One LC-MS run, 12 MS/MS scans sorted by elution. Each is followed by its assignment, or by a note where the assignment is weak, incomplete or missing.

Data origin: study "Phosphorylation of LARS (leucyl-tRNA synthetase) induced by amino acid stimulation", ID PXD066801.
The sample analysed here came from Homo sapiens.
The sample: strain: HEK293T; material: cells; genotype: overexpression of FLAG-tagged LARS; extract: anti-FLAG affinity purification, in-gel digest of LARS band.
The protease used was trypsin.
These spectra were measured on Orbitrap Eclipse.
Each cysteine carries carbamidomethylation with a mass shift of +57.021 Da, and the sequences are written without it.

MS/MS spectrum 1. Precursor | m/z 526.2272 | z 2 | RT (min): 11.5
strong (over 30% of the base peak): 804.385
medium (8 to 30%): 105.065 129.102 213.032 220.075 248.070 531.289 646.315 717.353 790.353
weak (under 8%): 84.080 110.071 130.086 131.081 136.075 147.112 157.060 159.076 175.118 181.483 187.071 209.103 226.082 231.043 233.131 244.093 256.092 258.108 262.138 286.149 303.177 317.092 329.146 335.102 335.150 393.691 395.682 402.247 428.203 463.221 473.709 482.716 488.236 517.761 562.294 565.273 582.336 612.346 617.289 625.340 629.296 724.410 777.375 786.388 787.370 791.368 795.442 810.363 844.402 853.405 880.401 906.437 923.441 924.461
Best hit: SCSADEVQR [very strong]
Annotation: 131.081 is internal SA-CO, 159.076 is internal SA, 175.118 is y1, 187.071 is internal AD, 220.075 is a2, 248.070 is b2, 286.149 is y2-NH3, 303.177 is y2, 317.092 is b3-H2O, 335.102 is b3, 393.691 is y7-H2O(2+), 402.247 is y3, 473.709 is y8-H2O(2+), 482.716 is y8(2+), 531.289 is y4, 646.315 is y5, 717.353 is y6, 804.385 is y7

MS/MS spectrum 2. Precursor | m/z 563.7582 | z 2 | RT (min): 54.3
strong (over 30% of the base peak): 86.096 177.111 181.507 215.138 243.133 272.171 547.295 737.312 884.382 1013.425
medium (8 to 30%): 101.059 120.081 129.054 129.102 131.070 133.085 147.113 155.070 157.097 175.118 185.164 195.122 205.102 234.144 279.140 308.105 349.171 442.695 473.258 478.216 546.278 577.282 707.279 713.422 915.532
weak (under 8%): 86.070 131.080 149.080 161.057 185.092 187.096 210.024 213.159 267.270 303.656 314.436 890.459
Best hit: IEFCVEDSK [very strong]
Annotation: 86.096 is imm L/I, 120.081 is imm F, 129.102 is y1-H2O, 147.113 is y1, 215.138 is a2, 234.144 is y2, 243.133 is b2, 308.105 is internal FC, 349.171 is y3, 442.695 is y7(2+), 478.216 is y4, 577.282 is y5, 737.312 is y6, 884.382 is y7, 1013.425 is y8

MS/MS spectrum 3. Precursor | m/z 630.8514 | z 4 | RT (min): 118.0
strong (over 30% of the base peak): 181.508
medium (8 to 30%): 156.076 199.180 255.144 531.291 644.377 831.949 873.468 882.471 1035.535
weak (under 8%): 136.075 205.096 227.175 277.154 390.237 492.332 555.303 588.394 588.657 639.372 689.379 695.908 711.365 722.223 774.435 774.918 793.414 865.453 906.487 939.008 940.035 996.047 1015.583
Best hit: KIHLTEN(deam)GIRVDIGDTIIYLVH [moderate]
Annotation: 136.075 is imm Y, 156.076 is y1, 199.180 is internal II-CO, 227.175 is internal II, 255.144 is y2, 277.154 is internal IY, 390.237 is internal IIY, 492.332 is b4, 531.291 is y4, 588.657 is b16(3+), 644.377 is y5, 689.379 is b12(2+), 774.435 is b14(2+), 831.949 is b15(2+), 873.468 is b16-H2O(2+), 882.471 is b16(2+), 939.008 is b17(2+)

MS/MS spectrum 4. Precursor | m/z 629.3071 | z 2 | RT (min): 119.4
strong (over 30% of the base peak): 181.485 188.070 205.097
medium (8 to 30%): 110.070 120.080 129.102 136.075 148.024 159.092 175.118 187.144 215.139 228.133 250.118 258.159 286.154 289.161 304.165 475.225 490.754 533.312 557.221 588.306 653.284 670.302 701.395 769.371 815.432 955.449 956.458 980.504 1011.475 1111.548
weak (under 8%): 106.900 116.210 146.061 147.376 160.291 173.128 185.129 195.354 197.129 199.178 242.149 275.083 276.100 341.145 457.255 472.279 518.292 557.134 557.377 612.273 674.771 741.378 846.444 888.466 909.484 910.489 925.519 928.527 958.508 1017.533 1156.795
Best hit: EPSENINTPTR [moderate]
Annotation: 175.118 is y1, 258.159 is y2-H2O, 557.221 is b5, 588.306 is y5, 653.284 is b6-NH3, 670.302 is b6, 701.395 is y6, 815.432 is y7, 1111.548 is y10-NH3

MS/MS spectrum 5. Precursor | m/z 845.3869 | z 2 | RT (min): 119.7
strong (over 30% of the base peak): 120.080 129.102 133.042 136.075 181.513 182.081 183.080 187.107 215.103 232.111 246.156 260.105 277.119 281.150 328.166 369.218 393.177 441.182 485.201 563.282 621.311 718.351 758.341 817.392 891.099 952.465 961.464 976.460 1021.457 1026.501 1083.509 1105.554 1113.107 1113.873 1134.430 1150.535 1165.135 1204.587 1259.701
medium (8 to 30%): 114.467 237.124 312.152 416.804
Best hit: TYQGLESLEEVCVY [strong]
Annotation: 133.042 is imm C(cam), 136.075 is imm Y, 182.081 is y1, 237.124 is a2, 281.150 is y2, 393.177 is b3, 441.182 is y3, 563.282 is b5, 1150.535 is b10

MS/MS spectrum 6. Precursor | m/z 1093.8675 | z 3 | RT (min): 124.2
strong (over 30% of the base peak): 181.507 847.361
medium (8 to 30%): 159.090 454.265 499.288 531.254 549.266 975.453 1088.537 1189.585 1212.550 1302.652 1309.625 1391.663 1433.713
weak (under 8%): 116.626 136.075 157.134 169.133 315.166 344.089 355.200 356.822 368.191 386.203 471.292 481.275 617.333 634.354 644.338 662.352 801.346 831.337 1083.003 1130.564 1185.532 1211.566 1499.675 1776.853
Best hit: ALSGGLYPVSAVLCDDDIMLTIKPGEHGSTY [strong]
Annotation: 136.075 is imm Y, 157.134 is a2, 315.166 is internal LSGG, 355.200 is internal PVSA, 368.191 is b5-H2O, 386.203 is b5, 454.265 is internal PVSAV, 471.292 is a6, 481.275 is b6-H2O, 499.288 is b6, 634.354 is a7, 644.338 is b7-H2O, 662.352 is b7, 847.361 is y8, 975.453 is y9, 1083.003 is y19(2+), 1088.537 is y10, 1189.585 is y11, 1211.566 is y22(2+), 1302.652 is y12, 1309.625 is y24(2+), 1433.713 is y13, 1776.853 is y16

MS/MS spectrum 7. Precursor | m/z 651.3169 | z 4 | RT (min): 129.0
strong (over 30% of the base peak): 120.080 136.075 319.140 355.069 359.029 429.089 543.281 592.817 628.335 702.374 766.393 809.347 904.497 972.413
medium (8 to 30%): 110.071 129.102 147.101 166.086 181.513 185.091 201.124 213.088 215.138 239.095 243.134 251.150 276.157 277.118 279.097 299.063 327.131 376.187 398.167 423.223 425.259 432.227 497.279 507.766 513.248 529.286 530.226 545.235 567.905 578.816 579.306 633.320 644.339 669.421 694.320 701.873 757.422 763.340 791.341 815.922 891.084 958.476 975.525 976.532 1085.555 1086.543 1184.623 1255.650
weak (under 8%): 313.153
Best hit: LELVHHGPMAVAFEVYDDFLHY [very strong]
Annotation: 110.071 is imm H, 120.080 is imm F, 136.075 is imm Y, 215.138 is a2, 243.134 is b2, 251.150 is internal LH, 277.118 is internal FE, 279.097 is internal YD, 319.140 is y2, 376.187 is internal FEV, 432.227 is y3, 507.766 is b9(2+), 513.248 is internal DFLH, 543.281 is b10(2+), 592.817 is b11(2+), 628.335 is b12(2+), 694.320 is y5, 701.873 is b13(2+), 702.374 is b13(2+) M+1, 766.393 is b14(2+), 791.341 is y6-H2O, 809.347 is y6, 815.922 is b15(2+), 972.413 is y7, 1085.555 is b10, 1184.623 is b11, 1255.650 is b12

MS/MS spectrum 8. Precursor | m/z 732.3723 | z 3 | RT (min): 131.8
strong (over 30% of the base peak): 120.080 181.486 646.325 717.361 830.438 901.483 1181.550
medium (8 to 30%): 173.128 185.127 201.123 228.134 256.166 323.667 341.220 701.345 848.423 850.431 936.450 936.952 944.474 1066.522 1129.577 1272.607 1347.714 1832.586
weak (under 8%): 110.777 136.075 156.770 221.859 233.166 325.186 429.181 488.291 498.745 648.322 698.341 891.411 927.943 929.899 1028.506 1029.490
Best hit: LAASASAEFFADIALAPMEAAK [strong]
Annotation: 120.080 is imm F, 185.127 is b2, 201.123 is y2-NH3, 256.166 is b3, 323.667 is y6(2+), 325.186 is b4-H2O, 429.181 is internal APME, 646.325 is y6, 701.345 is b8, 717.361 is y7, 830.438 is y8, 848.423 is b9, 901.483 is y9, 1066.522 is b11, 1129.577 is y11, 1181.550 is b12, 1347.714 is y13

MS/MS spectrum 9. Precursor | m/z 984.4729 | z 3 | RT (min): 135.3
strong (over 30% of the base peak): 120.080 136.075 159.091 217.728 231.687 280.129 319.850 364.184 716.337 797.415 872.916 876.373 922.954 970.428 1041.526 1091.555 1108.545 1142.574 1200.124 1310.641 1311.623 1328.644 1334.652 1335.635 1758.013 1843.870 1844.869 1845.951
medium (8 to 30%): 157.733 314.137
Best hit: EILHFHYTTWPDFGVPESPASFLNF [strong]
Annotation: 120.080 is imm F, 136.075 is imm Y, 159.091 is imm W, 280.129 is y2, 314.137 is internal PES, 872.916 is b14(2+), 1041.526 is b8, 1108.545 is y10, 1142.574 is b9, 1310.641 is b10-H2O, 1328.644 is b10, 1843.870 is b15, 1844.869 is b15 M+1

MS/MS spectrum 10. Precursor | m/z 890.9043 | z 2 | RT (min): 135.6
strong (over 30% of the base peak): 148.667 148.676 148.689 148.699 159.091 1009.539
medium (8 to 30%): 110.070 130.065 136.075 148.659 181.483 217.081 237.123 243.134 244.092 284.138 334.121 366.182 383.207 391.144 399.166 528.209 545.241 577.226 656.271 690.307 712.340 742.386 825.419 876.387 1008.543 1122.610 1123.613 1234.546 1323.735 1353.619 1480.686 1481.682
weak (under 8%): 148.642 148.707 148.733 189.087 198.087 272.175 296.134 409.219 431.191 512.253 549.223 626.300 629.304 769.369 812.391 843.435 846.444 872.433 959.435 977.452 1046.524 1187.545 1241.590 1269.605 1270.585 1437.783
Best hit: M(ox)WGWLWTEAGAQSEL [moderate]
Annotation: 159.091 is imm W, 243.134 is y2-H2O, 334.121 is b2, 391.144 is b3, 577.226 is b4, 690.307 is b5, 812.391 is b6-CH4SO, 876.387 is b6, 959.435 is b7-H2O, 977.452 is b7, 1187.545 is y11-NH3, 1234.546 is b10

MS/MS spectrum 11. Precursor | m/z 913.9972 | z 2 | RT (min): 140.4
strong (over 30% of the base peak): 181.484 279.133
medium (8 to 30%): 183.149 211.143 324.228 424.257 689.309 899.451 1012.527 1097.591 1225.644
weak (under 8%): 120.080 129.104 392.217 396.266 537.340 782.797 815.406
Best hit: VNPILGPQMFQPILPY [strong]
Annotation: 120.080 is imm F, 183.149 is internal PI-CO, 211.143 is internal PI, 279.133 is y2, 324.228 is internal PIL, 392.217 is y3, 424.257 is b4, 537.340 is b5, 1097.591 is b10, 1225.644 is b11

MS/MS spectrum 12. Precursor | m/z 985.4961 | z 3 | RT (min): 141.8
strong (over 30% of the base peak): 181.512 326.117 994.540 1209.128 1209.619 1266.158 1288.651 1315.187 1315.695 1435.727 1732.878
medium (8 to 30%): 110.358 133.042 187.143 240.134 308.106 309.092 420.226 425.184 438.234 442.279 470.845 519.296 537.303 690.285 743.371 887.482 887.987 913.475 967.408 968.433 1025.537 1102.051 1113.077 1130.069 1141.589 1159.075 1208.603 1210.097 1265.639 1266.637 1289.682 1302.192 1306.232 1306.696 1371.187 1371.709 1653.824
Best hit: LTPISVLDHALESLDNLRPGDCIVCF [weak]
Annotation: 133.042 is imm C(cam), 187.143 is a2, 308.106 is y2-H2O, 326.117 is y2, 425.184 is y3, 967.408 is y8, 994.540 is b18(2+), 1209.128 is b22(2+), 1209.619 is b22(2+) M+1, 1265.639 is b23(2+), 1306.696 is b24-NH3(2+), 1315.187 is b24(2+), 1315.695 is b24(2+) M+1